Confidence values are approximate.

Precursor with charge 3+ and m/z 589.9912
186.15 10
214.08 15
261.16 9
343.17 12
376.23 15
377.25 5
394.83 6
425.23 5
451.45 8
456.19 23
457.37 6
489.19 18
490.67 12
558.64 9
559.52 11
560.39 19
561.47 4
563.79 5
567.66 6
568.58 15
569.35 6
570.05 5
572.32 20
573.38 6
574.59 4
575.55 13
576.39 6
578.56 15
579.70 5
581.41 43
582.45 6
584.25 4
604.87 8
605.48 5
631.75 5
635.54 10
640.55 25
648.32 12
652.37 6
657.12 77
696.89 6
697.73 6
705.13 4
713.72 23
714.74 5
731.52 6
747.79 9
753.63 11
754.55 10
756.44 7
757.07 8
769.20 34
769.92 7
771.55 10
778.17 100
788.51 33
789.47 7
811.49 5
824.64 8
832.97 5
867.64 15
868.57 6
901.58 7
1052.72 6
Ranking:
* NVEIPVSQLGK[Carbamyl]ALDNK (0.90)
Elemental formula: C76H130N22O26
Calculated monoisotopic mass: 1766.9527 Da
Intensity explained: 65%
Source protein: Glutamine synthetase (glnA, P12425)
Location: 34-49
Observed mass: 1766.952 Da
Residues whose order the peaks leave open: N1-V2, P5-V6, S7-Q8
Peak labels:
186.15 10 a2
214.08 15 b2
261.16 9 y2
343.17 12 b3
376.23 15 y3
377.25 5 y3 iso1
394.83 6 y7^2
425.23 5 n/a
451.45 8 y8^2
456.19 23 b4
457.37 6 b4 iso1
489.19 18 y4
490.67 12 b9^2
558.64 9 y10^2
559.52 11 n/a
560.39 19 y5
561.47 4 y5 iso1
563.79 5 n/a
567.66 6 n/a
568.58 15 n/a
569.35 6 n/a
570.05 5 n/a
572.32 20 n/a
573.38 6 n/a
574.59 4 n/a
575.55 13 n/a
576.39 6 n/a
578.56 15 n/a
579.70 5 n/a
581.41 43 n/a
582.45 6 n/a
584.25 4 n/a
604.87 8 b11^2
605.48 5 n/a
631.75 5 n/a
635.54 10 n/a
640.55 25 b12^2
648.32 12 n/a
652.37 6 b6
657.12 77 y12^2
696.89 6 b13^2
697.73 6 n/a
705.13 4 n/a
713.72 23 y13^2
714.74 5 n/a
731.52 6 y6
747.79 9 n/a
753.63 11 n/a
754.55 10 n/a
756.44 7 n/a
757.07 8 n/a
769.20 34 y14-H2O^2
769.92 7 n/a
771.55 10 y7-NH3
778.17 100 y14^2
788.51 33 y7
789.47 7 y7 iso1
811.49 5 b15^2
824.64 8 n/a
832.97 5 n/a
867.64 15 b8
868.57 6 b8 iso1
901.58 7 y8
1052.72 6 n/a

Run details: The sample was taken from Bacillus subtilis subsp. subtilis str. 168. Experimental condition: strain: 168 trp+; material: cells; extract: Lys-C digest; method: LTQ Orbitrap Elite, CID. The spectra were recorded with CID fragmentation. Fragment m/z values are accurate only to about 0.5.